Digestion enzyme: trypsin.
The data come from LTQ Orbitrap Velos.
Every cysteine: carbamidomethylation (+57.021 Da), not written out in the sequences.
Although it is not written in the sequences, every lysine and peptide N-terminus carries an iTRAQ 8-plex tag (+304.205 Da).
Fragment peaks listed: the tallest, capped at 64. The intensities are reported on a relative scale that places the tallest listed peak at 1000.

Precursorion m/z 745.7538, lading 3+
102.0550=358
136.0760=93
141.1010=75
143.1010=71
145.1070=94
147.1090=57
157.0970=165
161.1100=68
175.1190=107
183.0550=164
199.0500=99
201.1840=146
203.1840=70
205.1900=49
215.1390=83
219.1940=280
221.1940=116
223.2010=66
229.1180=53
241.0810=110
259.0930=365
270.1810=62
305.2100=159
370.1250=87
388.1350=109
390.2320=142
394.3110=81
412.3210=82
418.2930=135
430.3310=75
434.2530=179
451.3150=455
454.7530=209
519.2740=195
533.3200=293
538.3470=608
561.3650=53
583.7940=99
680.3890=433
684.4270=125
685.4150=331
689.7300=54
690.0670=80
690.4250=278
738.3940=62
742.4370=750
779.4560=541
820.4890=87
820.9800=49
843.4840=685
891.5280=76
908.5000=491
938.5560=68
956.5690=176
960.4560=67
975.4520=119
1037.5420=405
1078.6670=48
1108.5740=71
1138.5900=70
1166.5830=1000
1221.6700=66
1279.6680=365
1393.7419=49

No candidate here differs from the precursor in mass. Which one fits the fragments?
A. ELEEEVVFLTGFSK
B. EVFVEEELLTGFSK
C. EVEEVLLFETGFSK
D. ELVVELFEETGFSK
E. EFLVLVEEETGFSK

B = EVFVEEELLTGFSK.

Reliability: high
What each peak is:
102.0550,Imm-E
215.1390,internal LT
229.1180,internal VE
241.0810,internal EE-H2O
259.0930,internal EE
305.2100,intact tag
370.1250,internal EEE-H2O
388.1350,internal EEE
434.2530,b1
451.3150,y1
533.3200,b2
538.3470,y2
680.3890,b3
685.4150,y3
742.4370,y4
779.4560,b4
843.4840,y5
908.5000,b5
938.5560,y6-H2O
956.5690,y6
1037.5420,b6
1138.5900,a7
1166.5830,b7
1279.6680,b8